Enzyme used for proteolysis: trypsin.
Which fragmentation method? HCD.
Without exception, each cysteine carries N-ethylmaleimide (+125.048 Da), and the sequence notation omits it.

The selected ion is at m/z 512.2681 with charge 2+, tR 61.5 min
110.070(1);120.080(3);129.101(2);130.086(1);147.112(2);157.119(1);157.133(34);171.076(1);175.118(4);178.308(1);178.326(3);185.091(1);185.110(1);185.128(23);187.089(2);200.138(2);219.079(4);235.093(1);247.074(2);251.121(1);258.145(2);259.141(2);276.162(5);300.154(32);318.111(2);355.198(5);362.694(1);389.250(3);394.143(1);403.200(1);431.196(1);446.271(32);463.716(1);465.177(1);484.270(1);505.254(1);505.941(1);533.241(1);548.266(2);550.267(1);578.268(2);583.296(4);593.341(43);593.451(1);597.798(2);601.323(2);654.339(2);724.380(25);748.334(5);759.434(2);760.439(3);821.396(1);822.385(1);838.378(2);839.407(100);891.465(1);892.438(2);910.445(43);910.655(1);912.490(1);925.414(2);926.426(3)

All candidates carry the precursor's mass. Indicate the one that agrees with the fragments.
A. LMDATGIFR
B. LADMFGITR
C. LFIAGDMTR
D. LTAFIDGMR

LADMFGITR (B).

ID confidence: high, 99%
Annotated peaks:
120.080 → imm(F)
157.133 → a2
175.118 → y1
185.128 → b2
219.079 → internal-DM-CO
247.074 → internal-DM
259.141 → y2-NH3
276.162 → y2
300.154 → b3
318.111 → internal-ADM
362.694 → y6++
389.250 → y3
394.143 → internal-DMF
403.200 → a4
431.196 → b4
446.271 → y4
465.177 → internal-ADMF
550.267 → a5
578.268 → b5
593.341 → y5
724.380 → y6
821.396 → y7-H2O
822.385 → y7-NH3
839.407 → y7
892.438 → y8-H2O
910.445 → y8